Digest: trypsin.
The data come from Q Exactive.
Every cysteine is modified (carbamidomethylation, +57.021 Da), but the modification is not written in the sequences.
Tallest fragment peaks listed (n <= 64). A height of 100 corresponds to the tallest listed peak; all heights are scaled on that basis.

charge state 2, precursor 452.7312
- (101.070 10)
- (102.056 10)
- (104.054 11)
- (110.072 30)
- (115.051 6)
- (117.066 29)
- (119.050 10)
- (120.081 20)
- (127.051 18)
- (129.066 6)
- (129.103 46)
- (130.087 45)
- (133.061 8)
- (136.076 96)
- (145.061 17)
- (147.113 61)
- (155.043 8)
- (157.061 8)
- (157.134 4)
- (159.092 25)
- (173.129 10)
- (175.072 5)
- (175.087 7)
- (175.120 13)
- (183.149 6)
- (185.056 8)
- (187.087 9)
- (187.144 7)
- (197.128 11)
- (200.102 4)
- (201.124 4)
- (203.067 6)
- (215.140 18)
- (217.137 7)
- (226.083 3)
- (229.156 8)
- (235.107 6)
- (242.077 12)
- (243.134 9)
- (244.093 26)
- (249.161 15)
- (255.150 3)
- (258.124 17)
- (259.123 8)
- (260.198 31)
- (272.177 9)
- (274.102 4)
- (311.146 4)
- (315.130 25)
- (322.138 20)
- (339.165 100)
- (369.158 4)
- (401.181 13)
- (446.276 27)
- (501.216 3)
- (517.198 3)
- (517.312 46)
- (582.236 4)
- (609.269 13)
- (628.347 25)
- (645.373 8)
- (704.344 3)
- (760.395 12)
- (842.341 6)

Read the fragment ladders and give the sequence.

The precursor ion at m/z 452.7312 carries charge 2+, so its neutral mass is 903.448 Da.

y fragments, read from the C-terminus, starting with one water and one proton (19.018):
y1 147.113: +128.095 = K
y2 260.198: +113.085 = L/I
y3 446.276: +186.078 = W
y4 517.312: +71.036 = A
y5 645.373: +128.061 = Q
y6 760.395: +115.022 = D
Last y ion to MH+: 144.06 = a gap consistent with G + S

Together the steps give <gap 144.06>DQAWLK, with each open stretch written as its mass. Mass does not tell L from I, so L stands for either.

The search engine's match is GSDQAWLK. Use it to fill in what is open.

GS weighs 144.053, for the gap of 144.06.
Peptide mass: 903.445 Da (calculated).

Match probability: 99%
Fragment ions:
mz,ion
147.11,y1
260.20,y2
446.28,y3
517.31,y4
645.37,y5
760.40,y6
145.06,b2
129.10,y1-H2O
130.09,y1-NH3
628.35,y5-NH3
127.05,b2-H2O
242.08,b3-H2O
117.07,a2
315.13,internal DQA
101.07,imm. Q
159.09,imm. W